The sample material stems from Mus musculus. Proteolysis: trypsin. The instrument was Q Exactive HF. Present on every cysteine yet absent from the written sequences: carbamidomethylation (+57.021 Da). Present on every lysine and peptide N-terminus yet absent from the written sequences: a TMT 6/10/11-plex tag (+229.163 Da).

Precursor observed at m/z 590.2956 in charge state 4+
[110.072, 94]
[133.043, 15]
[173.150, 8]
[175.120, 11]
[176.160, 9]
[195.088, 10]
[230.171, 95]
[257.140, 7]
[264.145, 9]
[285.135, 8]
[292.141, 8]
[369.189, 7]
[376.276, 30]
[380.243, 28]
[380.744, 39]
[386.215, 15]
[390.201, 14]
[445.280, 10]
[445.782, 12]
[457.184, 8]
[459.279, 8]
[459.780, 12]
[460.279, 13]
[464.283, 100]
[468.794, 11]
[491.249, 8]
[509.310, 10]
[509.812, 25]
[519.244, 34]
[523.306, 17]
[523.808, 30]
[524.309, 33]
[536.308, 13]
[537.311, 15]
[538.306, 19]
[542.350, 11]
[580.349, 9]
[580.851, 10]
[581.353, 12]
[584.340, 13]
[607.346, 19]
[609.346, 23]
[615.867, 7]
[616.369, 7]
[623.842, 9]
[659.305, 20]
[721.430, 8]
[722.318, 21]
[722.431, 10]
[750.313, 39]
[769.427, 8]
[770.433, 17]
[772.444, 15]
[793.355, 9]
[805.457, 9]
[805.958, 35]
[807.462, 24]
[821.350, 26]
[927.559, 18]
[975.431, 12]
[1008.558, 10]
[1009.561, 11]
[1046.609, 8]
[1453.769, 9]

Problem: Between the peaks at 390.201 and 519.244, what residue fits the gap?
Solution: Observed difference: 129.043. Matching residue: glutamate (E). Residue mass: 129.043.

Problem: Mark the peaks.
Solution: {"y7^2": 464.283, "intact tag": 230.171, "Imm-H": 110.072, "b4": 750.313, "b2": 519.244, "b5": 821.350, "a4": 722.318, "y7": 927.559, "y4": 386.215, "Imm-C(cam)": 133.043, "b1": 390.201, "b7": 975.431, "internal PSK": 542.350, "y1": 175.120, "y10^2": 623.842, "a5": 793.355, "internal HFGD": 457.184, "a2": 491.249, "internal PGH": 292.141, "y4-NH3": 369.189}

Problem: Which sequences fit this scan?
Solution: CEACAPGHFGDPSKPGGR, probability 99%

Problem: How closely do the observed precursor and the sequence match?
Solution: Compared with the calculated m/z (590.2925), the error amounts to +5.2 ppm.

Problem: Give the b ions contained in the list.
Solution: b1, b2, b4, b5 and b7.